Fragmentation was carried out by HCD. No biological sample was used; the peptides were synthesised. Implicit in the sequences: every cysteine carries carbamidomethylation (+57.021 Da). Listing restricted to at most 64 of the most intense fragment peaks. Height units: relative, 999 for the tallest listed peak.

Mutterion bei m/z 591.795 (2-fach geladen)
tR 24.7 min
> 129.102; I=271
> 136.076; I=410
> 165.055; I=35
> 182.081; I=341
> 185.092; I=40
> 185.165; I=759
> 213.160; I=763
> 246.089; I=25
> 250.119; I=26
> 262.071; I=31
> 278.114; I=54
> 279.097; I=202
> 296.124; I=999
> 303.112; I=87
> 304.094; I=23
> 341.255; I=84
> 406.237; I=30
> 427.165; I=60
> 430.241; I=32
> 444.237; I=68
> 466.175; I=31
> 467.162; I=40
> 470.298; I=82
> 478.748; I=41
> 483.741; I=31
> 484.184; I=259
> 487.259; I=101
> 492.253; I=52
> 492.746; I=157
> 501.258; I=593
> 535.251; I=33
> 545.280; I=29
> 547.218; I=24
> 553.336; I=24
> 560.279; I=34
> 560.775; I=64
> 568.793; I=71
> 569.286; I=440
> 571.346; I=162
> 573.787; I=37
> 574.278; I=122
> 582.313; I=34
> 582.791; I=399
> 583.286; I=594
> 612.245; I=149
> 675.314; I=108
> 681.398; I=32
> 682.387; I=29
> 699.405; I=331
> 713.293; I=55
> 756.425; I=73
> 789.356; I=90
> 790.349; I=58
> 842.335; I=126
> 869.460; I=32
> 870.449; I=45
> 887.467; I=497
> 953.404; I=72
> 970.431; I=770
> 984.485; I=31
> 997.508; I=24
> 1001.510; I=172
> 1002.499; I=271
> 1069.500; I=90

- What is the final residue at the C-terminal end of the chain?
  That is tyrosine (Y).

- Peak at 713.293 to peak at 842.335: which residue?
  Taking the difference yields 129.042, in agreement with glutamate (E), residue mass 129.043.

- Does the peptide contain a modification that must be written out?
  No modification to report.

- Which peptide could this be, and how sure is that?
  IVKETQGMNY (very strong)

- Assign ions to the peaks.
  m/z 136.076: imm. Y
m/z 182.081: y1
m/z 185.165: a2
m/z 213.160: b2
m/z 246.089: int MN
m/z 278.114: y2-H2O
m/z 279.097: y2-NH3
m/z 296.124: y2
m/z 303.112: int GMN
m/z 341.255: b3
m/z 427.165: y3
m/z 444.237: b8++
m/z 466.175: y4-H2O
m/z 467.162: y4-NH3
m/z 470.298: b4
m/z 484.184: y4
m/z 492.253: b9-H2O++
m/z 492.746: b9-NH3++
m/z 501.258: b9++
m/z 535.251: y9++
m/z 553.336: b5-H2O
m/z 571.346: b5
m/z 582.791: parent-H2O++
m/z 583.286: parent-NH3++
m/z 612.245: y5
m/z 681.398: b6-H2O
m/z 699.405: b6
m/z 713.293: y6
m/z 756.425: b7
m/z 842.335: y7
m/z 869.460: b8-H2O
m/z 887.467: b8
m/z 953.404: y8-NH3
m/z 970.431: y8
m/z 984.485: b9-NH3
m/z 1001.510: b9
m/z 1069.500: y9

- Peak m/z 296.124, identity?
  m/z 296.124: y2, the last 2 residues (NY), charge 1+.

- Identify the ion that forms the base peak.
  m/z 296.124 is y2: the last 2 residues (NY), charge 1+.